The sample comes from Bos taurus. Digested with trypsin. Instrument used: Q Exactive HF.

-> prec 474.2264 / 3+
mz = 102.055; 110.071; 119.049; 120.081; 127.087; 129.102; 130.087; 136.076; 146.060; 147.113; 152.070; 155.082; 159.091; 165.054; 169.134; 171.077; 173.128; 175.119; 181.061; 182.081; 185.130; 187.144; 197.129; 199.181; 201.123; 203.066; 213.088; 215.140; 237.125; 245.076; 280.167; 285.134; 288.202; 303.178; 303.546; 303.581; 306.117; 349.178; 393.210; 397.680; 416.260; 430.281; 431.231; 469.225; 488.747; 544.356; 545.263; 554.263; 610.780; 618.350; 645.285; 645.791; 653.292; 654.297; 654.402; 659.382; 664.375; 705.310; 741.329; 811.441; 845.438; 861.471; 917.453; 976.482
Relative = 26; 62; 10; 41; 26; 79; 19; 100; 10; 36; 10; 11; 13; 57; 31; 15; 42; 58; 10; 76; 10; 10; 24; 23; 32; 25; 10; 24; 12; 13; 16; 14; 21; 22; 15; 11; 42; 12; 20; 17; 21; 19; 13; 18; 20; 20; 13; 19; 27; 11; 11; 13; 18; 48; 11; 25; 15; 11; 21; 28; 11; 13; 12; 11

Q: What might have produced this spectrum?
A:
* ISDEDW(ox)DKIQR (fairly confident, 90%)

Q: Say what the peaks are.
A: 175.119: y1+; 303.178: y2+; 416.260: y3+; 544.356: y4+; 659.382: y5+; 431.231: y6++; 976.482: y7+; 488.747: y7++; 610.780: y9++; 654.297: y10++; 201.123: b2+; 645.285: y10-H2O++; 645.791: y10-NH3++; 173.128: a2+; 102.055: immonium E; 159.091: immonium W